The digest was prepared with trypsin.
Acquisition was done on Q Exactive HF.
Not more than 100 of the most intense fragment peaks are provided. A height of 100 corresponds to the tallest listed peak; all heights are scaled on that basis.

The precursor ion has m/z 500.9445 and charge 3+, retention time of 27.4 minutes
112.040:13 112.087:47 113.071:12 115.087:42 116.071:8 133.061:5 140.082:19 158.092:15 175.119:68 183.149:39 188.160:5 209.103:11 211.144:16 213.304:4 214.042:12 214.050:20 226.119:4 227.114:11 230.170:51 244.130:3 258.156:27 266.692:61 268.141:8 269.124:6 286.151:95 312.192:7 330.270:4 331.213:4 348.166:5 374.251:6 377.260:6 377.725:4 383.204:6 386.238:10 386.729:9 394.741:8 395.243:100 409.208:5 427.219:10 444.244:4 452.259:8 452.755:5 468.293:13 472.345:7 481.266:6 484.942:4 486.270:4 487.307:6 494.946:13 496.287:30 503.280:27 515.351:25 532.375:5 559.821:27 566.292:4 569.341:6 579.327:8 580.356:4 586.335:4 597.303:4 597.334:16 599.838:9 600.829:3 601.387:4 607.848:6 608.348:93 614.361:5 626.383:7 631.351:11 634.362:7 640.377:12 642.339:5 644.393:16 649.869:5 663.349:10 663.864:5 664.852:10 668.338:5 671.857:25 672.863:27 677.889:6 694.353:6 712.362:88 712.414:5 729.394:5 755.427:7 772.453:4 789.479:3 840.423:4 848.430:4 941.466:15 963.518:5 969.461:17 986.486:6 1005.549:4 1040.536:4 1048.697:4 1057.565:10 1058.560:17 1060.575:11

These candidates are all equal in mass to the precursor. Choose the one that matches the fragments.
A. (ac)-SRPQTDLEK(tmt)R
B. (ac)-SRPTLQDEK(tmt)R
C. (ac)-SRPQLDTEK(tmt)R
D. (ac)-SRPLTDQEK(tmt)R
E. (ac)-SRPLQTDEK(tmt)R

D, peptide (ac)-SRPLTDQEK(tmt)R.

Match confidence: 0.99
What each peak is: imm(R-NH3) 112.09 | y1-NH3 158.09 | y1 175.12 | int. PL-CO 183.15 | int. PL 211.14 | whole tag 230.17 | a2 258.16 | y2 2+ 266.69 | b2-H2O 268.14 | b2-NH3 269.12 | b2 286.15 | int. PLT 312.19 | y3 2+ 331.21 | b3 383.20 | y4-H2O 2+ 386.24 | y4-NH3 2+ 386.73 | y4 2+ 395.24 | int. PLTD 427.22 | y5-NH3 2+ 444.24 | y5 2+ 452.76 | a4 468.29 | int. EK(tmt) 487.31 | p-H2O 3+ 494.95 | b4 496.29 | y6 2+ 503.28 | y2-NH3 515.35 | y2 532.38 | y7 2+ 559.82 | a5 569.34 | b5-H2O 579.33 | b5 597.33 | y8-NH3 2+ 599.84 | y8 2+ 608.35 | y3-NH3 644.39 | b9 2+ 663.86 | y9-NH3 2+ 677.89 | b6-H2O 694.35 | b6 712.36 | y4-NH3 772.45 | y4 789.48 | b7 840.42 | a8 941.47 | b8 969.46 | y6 1005.55